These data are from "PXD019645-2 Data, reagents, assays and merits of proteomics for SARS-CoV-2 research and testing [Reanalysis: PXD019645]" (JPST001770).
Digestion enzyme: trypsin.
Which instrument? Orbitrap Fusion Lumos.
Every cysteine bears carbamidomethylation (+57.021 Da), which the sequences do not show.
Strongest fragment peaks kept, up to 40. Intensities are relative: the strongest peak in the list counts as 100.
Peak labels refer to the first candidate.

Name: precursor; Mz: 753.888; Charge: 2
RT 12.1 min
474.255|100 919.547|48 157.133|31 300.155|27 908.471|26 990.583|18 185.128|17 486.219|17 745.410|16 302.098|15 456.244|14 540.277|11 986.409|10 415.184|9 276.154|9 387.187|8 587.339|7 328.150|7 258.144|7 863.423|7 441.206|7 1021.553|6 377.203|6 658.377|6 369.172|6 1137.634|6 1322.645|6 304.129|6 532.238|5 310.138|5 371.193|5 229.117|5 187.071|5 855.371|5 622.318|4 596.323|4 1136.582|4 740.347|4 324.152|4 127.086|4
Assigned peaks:
ion	m/z
y2 +EK	276.154
y3 +T	377.203
y4 +P	474.255
y5 +I	587.339
y6 +A	658.377
y7 +S	745.410
y8 +Y	908.471
y9 +I	1021.553
y10 +D	1136.582
y12 +DA	1322.645
b2 +AL	185.128
b3 +D	300.155
b4 +A	371.193
b5 +D	486.219
y2-H2O	258.144
y4-H2O	456.244
a2	157.133
int(DA)	187.071
int(LD)	229.117
int(DAD)	302.098
int(PTE-H2O)	310.138
int(PTE)	328.150
int(LDAD)	415.184
Shortlist:
1) ALDADIYSAIPTEK [99%]
Monoisotopic mass: 1505.7613 Da; Matched intensity: 69%; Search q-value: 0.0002